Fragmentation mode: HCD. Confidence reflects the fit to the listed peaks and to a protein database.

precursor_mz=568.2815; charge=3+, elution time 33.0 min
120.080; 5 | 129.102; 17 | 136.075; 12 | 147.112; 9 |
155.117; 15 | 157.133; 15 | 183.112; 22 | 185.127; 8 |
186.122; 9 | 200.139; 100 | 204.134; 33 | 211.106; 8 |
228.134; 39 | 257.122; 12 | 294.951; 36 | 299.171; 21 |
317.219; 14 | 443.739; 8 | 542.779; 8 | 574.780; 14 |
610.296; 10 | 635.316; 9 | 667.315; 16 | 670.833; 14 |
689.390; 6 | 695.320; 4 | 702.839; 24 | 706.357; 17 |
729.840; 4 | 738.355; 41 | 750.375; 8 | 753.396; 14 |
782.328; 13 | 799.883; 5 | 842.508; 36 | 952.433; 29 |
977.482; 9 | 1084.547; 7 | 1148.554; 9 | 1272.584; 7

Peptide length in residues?
17 amino acid residues.

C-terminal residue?
Lysine, symbol K.

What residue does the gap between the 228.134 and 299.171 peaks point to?
The difference is 71.037, which corresponds to alanine (A), residue mass 71.037.

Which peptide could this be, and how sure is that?
NLAANAGNSHAM(ox)AFLGK
Estimated probability: 99%
Alternatives: none

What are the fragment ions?
120.080 is immonium F | 129.102 is y1-18 | 147.112 is y1 | 157.133 is int(LA-28) | 185.127 is int(LA) | 186.122 is y2-18 | 200.139 is a2 | 204.134 is y2 | 211.106 is b2-17 | 228.134 is b2 | 257.122 is int(AAN) | 299.171 is b3 | 317.219 is y3 | 542.779 is y11-64^2 | 574.780 is y11^2 | 610.296 is y12^2 | 635.316 is y13-64^2 | 667.315 is y13^2 | 670.833 is y14-64^2 | 702.839 is y14^2 | 706.357 is y15-64^2 | 729.840 is y15-17^2 | 738.355 is y15^2 | 753.396 is y7 | 977.482 is y9 | 1084.547 is y11-64 | 1148.554 is y11

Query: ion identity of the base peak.
m/z 200.139: a2, the first 2 residues (NL), charge 1+, minus CO.

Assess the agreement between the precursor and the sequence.
Error in ppm: -1.8 (calculated m/z 568.2825).

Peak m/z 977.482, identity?
The peak at m/z 977.482 is the ion y9, which here means the last 9 residues (SHAMAFLGK), charge 1+.

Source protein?
Protein sel-1 homolog 1 (SEL1L, Q9UBV2), residues 402 to 418.